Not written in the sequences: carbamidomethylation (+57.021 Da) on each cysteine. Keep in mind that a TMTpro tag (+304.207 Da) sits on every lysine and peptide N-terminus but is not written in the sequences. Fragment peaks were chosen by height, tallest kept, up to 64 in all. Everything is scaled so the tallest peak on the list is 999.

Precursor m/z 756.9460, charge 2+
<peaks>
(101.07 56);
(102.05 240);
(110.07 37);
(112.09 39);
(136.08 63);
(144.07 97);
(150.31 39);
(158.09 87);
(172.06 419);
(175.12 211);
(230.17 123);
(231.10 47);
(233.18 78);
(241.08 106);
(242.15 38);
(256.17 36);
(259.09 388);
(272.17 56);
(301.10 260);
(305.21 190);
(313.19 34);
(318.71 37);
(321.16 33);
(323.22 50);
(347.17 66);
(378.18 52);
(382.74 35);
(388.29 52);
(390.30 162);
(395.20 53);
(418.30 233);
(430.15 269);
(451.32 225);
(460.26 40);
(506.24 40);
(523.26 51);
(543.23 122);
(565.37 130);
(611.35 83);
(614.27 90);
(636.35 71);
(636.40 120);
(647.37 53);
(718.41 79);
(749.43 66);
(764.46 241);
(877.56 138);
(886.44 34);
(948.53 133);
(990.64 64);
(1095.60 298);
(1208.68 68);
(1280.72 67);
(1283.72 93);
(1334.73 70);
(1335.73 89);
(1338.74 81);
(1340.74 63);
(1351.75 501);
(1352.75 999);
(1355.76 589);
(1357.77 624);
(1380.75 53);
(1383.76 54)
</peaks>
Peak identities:
mz,ion
1095.60,y9
764.46,b4
418.30,b1
175.12,y1
305.21,cleaved tag
390.30,a1
877.56,b5
948.53,y8
565.37,b2
636.40,b3
158.09,y1-NH3
636.35,y5
347.17,internal FAQ
749.43,y6
990.64,b6
136.08,Imm-Y
101.07,Imm-Q
395.20,y3
378.18,y3-NH3
523.26,y4
506.24,y4-NH3
460.26,internal FAQL
112.09,Imm-R-NH3
313.19,internal AQL
321.16,y2-NH3
Candidate: LFAQLLQGYR - 99%
PTMs: only the fixed ones
Error: -0.7 ppm
Intensity explained: 29%
Bond coverage: 8 of 9
Protein: Myotubularin-related protein 5 (SBF1, O95248)
Protein's organism: Homo sapiens
Neutral mass: 1511.877 Da

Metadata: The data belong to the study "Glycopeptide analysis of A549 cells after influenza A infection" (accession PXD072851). The sample: organism: Homo sapiens; influenza A virus; strain: A549; material: cells; fraction: F13. Proteins were digested with trypsin. Precursor fragmentation: HCD.